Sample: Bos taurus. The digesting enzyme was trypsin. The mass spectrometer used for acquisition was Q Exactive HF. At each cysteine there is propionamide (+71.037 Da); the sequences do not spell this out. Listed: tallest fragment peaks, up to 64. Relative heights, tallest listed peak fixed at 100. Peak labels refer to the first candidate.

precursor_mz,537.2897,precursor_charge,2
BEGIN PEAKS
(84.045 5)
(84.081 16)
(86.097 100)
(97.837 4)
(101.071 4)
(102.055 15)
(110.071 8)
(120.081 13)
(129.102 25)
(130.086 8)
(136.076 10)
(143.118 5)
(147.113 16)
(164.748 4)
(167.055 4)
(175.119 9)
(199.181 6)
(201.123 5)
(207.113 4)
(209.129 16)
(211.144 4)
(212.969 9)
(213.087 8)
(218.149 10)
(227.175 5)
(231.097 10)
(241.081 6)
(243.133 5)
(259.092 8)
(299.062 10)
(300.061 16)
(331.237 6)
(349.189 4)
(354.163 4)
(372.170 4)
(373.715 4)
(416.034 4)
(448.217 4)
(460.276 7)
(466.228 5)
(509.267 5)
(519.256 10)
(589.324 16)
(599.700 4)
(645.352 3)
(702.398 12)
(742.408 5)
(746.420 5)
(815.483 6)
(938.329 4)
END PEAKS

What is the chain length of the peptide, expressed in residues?
The peptide has 9 residues.

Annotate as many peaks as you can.
  147.113 y1 +K
  218.149 y2 +A
  331.237 y3 +I
  460.276 y4 +E
  589.324 y5 +E
  702.398 y6 +L
  815.483 y7 +I
  259.092 b2 +EE
  372.170 b3 +I
  129.102 y1-H2O
  130.086 y1-NH3
  201.123 y2-NH3
  241.081 b2-H2O
  354.163 b3-H2O
  102.055 a1
  231.097 a2
  199.181 IL-CO internal
  227.175 IL internal
  243.133 EI internal
  84.045 E-H2O immonium
  84.081 K-NH3 immonium
  86.097 L/I immonium

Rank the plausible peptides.
EEILEEIAK, 99%

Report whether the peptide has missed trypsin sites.
No site was missed.

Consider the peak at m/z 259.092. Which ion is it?
The peak at m/z 259.092 is b2: the first 2 residues (EE), charge 1+.

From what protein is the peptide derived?
RNA-binding protein 47 (RBM47, A0A3Q1LLQ5), residues 165 to 173 (other genes whose proteins hold it: 1).